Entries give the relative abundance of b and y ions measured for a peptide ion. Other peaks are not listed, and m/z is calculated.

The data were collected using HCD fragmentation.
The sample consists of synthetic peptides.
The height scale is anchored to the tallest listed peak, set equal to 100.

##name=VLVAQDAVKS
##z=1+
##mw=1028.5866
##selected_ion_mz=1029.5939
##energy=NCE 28
213.1598   26 "b2"; 234.1448   13 "y2"; 312.2282   31 "b3"; 333.2133   4 "y3"; 383.2653   24 "b4"
404.2504   19 "y4"; 511.3239   15 "b5"; 519.2773   25 "y5"; 626.3508   36 "b6"; 647.3359   19 "y6"
697.3879   100 "b7"; 718.3730   37 "y7"; 796.4564   47 "b8"; 817.4414   15 "y8"; 924.5513   9 "b9"
930.5255   4 "y9"

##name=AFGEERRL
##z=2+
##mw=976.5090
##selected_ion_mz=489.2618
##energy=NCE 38
219.1128   100 "b2"; 276.1343   40 "b3"; 287.1770   100 "y4 2+"; 288.2030   40 "y2"; 380.2090   30 "y6 2+"
423.7145   50 "b7 2+"; 444.3041   30 "y3"; 453.7432   80 "y7 2+"; 690.3206   30 "b6"; 759.4108   50 "y6"
906.4792   10 "y7"

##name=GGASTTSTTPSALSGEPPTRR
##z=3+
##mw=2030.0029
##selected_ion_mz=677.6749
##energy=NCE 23
186.0873   8 "b3"; 273.1194   11 "b4"; 313.6903   2 "y5 2+"; 374.1670   11 "b5"; 475.2147   7 "b6"
562.2467   2 "b7"; 634.3413   19 "y12 2+"; 684.8651   19 "y13 2+"; 735.3890   38 "y14 2+"; 778.9050   83 "y15 2+"
829.4288   100 "y16 2+"; 879.9527   47 "y17 2+"; 923.4687   20 "y18 2+"

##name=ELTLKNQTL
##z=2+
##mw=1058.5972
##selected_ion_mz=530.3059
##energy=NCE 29
132.1019   47 "y1"; 233.1496   42 "y2"; 243.1339   38 "b2"; 344.1816   18 "b3"; 409.2425   7 "y7 2+"
464.7585   5 "b8 2+"; 475.2511   8 "y4"; 603.3461   68 "y5"; 699.4036   13 "b6"; 716.4301   41 "y6"
817.4778   100 "y7"; 827.4622   18 "b7"; 928.5098   17 "b8"

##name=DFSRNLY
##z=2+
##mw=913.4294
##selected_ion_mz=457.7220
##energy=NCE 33
182.0812   51 "y1"; 263.1026   7 "b2"; 295.1652   4 "y2"; 310.6430   2 "b5 2+"; 367.1850   1 "b6 2+"
400.2085   2 "y6 2+"; 409.2082   1 "y3"; 506.2358   8 "b4"; 565.3093   7 "y4"; 620.2787   36 "b5"
652.3413   100 "y5"; 733.3628   15 "b6"; 799.4097   2 "y6"

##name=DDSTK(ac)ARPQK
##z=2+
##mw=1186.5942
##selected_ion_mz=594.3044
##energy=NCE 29
147.1128   14 "y1"; 231.0612   24 "b2"; 318.0932   7 "b3"; 372.2242   27 "y3"; 435.7614   27 "y7 2+"
479.2774   100 "y8 2+"; 528.3253   22 "y4"; 536.7909   33 "y9 2+"; 599.3624   56 "y5"; 769.4679   37 "y6"
816.3846   31 "b7"; 870.5156   19 "y7"; 957.5476   17 "y8"; 1041.4960   14 "b9"

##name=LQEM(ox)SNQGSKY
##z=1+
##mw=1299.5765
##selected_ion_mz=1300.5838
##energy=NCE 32
242.1499   28 "b2"; 310.1761   15 "y2"; 371.1925   37 "b3"; 397.2082   6 "y3"; 454.2296   31 "y4"
518.2279   15 "b4"; 582.2882   33 "y5"; 605.2599   9 "b5"; 696.3311   45 "y6"; 719.3029   15 "b6"
783.3632   100 "y7"; 847.3615   25 "b7"; 904.3829   6 "b8"; 930.3986   20 "y8"; 991.4149   6 "b9"
1059.4412   21 "y9"; 1119.5099   14 "b10"

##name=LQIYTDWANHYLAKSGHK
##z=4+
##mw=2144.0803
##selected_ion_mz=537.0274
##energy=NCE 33
147.1128   24 "y1"; 242.1499   100 "b2"; 284.1717   4 "y2"; 341.1932   3 "y3"; 355.2340   10 "b3"
428.2252   25 "y4"; 471.2458   3 "y12 3+"; 520.7855   11 "y9 2+"; 556.3202   12 "y5"; 577.8069   16 "y10 2+"
602.3054   2 "b15 3+"; 613.3254   29 "y11 2+"; 627.3573   18 "y6"; 706.3651   47 "y12 2+"; 740.4413   20 "y7"
763.8786   36 "y13 2+"; 814.4024   76 "y14 2+"; 895.9341   33 "y15 2+"; 903.5047   40 "y8"; 1040.5636   9 "y9"
1154.6066   3 "y10"; 1225.6437   3 "y11"

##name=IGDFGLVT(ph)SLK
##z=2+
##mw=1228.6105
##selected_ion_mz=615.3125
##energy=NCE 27
147.1128   24 "y1"; 171.1128   35 "b2"; 260.1969   6 "y2"; 286.1397   73 "b3"; 347.2289   16 "y3"
433.2082   16 "b4"; 472.7463   8 "y8 2+"; 490.2296   15 "b5"; 528.2429   13 "y4"; 558.7704   5 "y10 2+"
603.3137   12 "b6"; 627.3113   22 "y5"; 702.3821   6 "b7"; 740.3954   20 "y6"; 797.4169   100 "y7"
944.4853   40 "y8"; 1059.5122   42 "y9"; 1116.5337   91 "y10"